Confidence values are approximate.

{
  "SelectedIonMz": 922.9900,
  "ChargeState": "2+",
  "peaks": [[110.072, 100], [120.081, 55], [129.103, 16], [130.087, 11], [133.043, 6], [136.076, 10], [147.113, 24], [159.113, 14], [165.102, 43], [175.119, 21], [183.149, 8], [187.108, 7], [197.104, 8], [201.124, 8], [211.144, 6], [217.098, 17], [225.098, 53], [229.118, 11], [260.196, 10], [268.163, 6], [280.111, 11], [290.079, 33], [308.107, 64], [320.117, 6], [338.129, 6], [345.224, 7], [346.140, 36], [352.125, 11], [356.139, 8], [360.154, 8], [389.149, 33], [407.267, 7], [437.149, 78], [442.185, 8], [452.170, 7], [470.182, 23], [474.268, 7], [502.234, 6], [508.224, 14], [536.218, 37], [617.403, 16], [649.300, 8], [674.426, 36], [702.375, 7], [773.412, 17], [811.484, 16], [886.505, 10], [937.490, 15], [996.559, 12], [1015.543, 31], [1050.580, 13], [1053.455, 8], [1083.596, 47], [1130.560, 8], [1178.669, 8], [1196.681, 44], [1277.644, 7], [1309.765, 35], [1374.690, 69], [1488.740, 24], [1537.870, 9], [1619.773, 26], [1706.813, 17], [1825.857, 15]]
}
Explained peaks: 110.072 = Imm-H | 120.081 = Imm-F | 129.103 = y1-H2O | 130.087 = y1-NH3 | 133.043 = Imm-C(cam) | 147.113 = y1 | 183.149 = PL-CO internal | 201.124 = IS internal | 211.144 = PL internal | 229.118 = EV internal | 260.196 = y2 | 280.111 = a2 | 290.079 = C[+57.0215]E internal | 308.107 = b2 | 389.149 = C[+57.0215]EV internal | 407.267 = y3 | 437.149 = b3 | 502.234 = C[+57.0215]EVI internal | 508.224 = a4 | 536.218 = b4 | 617.403 = y5 | 649.300 = b5 | 674.426 = y6 | 811.484 = y7 | 996.559 = y9 | 1083.596 = y10 | 1178.669 = y11-H2O | 1196.681 = y11 | 1309.765 = y12 | 1537.870 = y14
Putative IDs:
1) FC[+57.0215]EVIISANHGPLFLK | near certain
Elemental formula: C86H133N21O22S
Calculated mass: 1843.9655 Da
Matched intensity: 57%
Bond coverage: 12 of 15
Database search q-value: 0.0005
Source protein: Eukaryotic translation initiation factor 4 gamma 3 isoform X1 (LOC118281452, A0A9R0DKE6)
Species: Spodoptera frugiperda
Observed mass: 1843.965 Da

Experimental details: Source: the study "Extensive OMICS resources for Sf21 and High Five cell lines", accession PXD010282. Organisms in this study: Spodoptera frugiperda and Trichoplusia ni. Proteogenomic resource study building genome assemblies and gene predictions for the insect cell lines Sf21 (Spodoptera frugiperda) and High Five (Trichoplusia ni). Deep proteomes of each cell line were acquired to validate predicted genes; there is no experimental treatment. Sample conditions: strain: Sf21; material: cells; extract: tryptic peptides, high pH reversed-phase prefractionated; method: MaxQuant Andromeda peak list, HCD FTMS. The protein sample was treated with trypsin for digestion. Multiply charged fragments may be listed at their singly charged m/z, since the data were charge-deconvoluted.